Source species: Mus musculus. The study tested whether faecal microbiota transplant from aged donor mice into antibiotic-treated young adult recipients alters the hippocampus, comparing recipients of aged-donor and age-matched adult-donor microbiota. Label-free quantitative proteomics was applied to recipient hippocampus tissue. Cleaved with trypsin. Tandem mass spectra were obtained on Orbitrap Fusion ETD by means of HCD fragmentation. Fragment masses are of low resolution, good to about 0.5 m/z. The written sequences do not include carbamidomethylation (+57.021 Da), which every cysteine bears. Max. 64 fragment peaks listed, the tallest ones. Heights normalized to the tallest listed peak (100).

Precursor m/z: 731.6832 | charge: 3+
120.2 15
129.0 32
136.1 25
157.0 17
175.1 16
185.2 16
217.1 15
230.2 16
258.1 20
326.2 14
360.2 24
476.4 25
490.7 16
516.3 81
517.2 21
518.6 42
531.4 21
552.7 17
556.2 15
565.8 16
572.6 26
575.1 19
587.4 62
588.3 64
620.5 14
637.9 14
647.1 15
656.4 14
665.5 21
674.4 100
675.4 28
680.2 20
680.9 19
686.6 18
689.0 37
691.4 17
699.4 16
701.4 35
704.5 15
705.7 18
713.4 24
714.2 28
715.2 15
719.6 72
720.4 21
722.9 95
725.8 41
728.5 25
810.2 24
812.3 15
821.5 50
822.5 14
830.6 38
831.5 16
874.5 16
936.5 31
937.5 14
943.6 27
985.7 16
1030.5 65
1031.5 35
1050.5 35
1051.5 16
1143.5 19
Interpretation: (carb)-LTGFHETSNINDFSAGVANR
Assignment confidence: 0.75
Matched peaks: [(120.2, "F immonium"), (129.0, "a1"), (175.1, "y1"), (230.2, "a2 or y4++"), (258.1, "b2"), (360.2, "y3"), (516.3, "y5"), (517.2, "y5 isotope"), (587.4, "y6"), (620.5, "b11-H2O++"), (656.4, "y7-H2O"), (674.4, "y7"), (675.4, "y7 isotope"), (725.8, "prec-H2O+++"), (728.5, "b6"), (821.5, "y8"), (822.5, "y8 isotope"), (830.6, "b15-H2O++"), (936.5, "y9"), (937.5, "y9 isotope"), (1030.5, "b9"), (1031.5, "b9 isotope"), (1050.5, "y10"), (1051.5, "y10 isotope"), (1143.5, "b10")]